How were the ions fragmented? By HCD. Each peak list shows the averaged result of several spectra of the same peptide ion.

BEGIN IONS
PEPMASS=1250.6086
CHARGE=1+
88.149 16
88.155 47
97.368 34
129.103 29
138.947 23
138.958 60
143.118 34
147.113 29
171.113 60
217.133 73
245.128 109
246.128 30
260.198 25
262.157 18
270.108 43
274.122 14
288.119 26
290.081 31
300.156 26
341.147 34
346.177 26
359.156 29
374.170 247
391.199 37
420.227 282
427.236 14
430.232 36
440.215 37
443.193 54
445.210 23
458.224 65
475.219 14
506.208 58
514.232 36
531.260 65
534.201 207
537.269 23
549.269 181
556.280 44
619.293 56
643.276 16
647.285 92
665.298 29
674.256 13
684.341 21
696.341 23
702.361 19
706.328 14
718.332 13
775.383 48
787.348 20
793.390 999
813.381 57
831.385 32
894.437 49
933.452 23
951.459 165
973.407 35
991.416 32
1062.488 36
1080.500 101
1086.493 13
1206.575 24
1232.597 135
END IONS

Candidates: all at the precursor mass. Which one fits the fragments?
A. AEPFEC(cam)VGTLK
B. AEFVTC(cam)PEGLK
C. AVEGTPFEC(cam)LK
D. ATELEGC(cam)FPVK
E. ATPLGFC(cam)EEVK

C, sequence AVEGTPFEC(cam)LK. Matched fragment ions of the b and y series: 4 for A, 3 for B, 14 for C, 1 for D and 1 for E.

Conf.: 0.99
Peak annotations: 793.390 -> y6+; 420.227 -> y3+; 374.170 -> int PFE; 534.201 -> int PFEC(cam); 549.269 -> y4+; 951.459 -> y8+; 1232.597 -> p-H2O+; 245.128 -> int PF; 1080.500 -> y9+; 647.285 -> int PFEC(cam)L; 217.133 -> int PF-CO; 531.260 -> y4-H2O+; 458.224 -> b5+; 171.113 -> b2+; 813.381 -> b8-H2O+; 894.437 -> y7+; 775.383 -> y6-H2O+; 270.108 -> int EGT-H2O; 440.215 -> b5-H2O+; 1062.488 -> y9-H2O+; 430.232 -> a5+; 973.407 -> b9-H2O+; 143.118 -> a2+; 991.416 -> b9+; 831.385 -> b8+; 290.081 -> int EC(cam); 246.128 -> int C(cam)L-CO; 129.103 -> y1-H2O+; 147.113 -> y1+; 288.119 -> int EGT; 346.177 -> int TPF; 300.156 -> b3+; 260.198 -> y2+; 537.269 -> b6-H2O+; 696.341 -> y5+; 933.452 -> y8-H2O+; 684.341 -> b7-H2O+; 475.219 -> int TPFE; 274.122 -> int C(cam)L; 1086.493 -> b10-H2O+